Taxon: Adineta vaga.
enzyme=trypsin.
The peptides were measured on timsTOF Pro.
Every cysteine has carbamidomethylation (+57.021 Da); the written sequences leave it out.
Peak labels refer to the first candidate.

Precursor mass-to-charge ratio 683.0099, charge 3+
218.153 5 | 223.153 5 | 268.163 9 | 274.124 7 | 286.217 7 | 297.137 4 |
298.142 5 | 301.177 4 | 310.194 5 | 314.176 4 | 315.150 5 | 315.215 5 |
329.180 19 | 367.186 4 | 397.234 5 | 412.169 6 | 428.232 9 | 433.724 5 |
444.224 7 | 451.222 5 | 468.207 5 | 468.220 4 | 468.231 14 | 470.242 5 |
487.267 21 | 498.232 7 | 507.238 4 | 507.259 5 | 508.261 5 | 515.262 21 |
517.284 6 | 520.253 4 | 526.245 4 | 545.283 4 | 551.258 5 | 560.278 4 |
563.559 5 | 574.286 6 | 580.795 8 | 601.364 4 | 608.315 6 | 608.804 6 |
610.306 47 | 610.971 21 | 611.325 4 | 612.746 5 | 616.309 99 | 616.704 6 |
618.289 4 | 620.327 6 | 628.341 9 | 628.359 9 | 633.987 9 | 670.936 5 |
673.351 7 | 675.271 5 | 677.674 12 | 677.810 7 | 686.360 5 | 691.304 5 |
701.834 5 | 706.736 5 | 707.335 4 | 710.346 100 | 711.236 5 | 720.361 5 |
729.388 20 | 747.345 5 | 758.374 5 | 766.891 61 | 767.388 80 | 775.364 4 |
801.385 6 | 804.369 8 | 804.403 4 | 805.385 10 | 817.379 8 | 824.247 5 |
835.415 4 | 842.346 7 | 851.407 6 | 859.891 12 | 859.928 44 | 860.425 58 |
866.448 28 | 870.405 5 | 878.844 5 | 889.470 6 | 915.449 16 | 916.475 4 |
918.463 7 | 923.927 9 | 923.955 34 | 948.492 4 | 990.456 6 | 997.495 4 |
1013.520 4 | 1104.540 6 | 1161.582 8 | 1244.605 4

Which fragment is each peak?
616.309,y5
729.388,y6 +I
866.448,y7 +H
433.724,y7++
1013.520,y8 +F
507.259,y8++
580.795,y9++ +F
710.346,y12++ +GMA
766.891,y13++ +L
859.928,y14++ +W
923.955,y15++ +Q
329.180,b3 +SLQ
515.262,b4 +W
628.341,b5 +L
701.834,y12-NH3++
758.374,y13-NH3++
851.407,y14-NH3++
915.449,y15-NH3++
498.232,b4-NH3
611.325,b5-NH3
870.405,b8-NH3
487.267,a4
428.232,internal LQW
545.283,internal FFHI
767.388,y13++ isotope
860.425,y14++ isotope

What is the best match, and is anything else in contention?
#1 SLQWLGMAFFHIPETNR (secure)

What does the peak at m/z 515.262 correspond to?
The peak at m/z 515.262 comes from b4, that is, the first 4 residues (SLQW), charge 1+.

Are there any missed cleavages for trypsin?
It has none.

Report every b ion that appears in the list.
b3, b4 and b5.

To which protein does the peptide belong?
Radial spoke head protein 9 homolog (EDS130_LOCUS2172, A0A814KS69, Adineta ricciae), residues 243 to 259 (other genes whose proteins hold it: 1).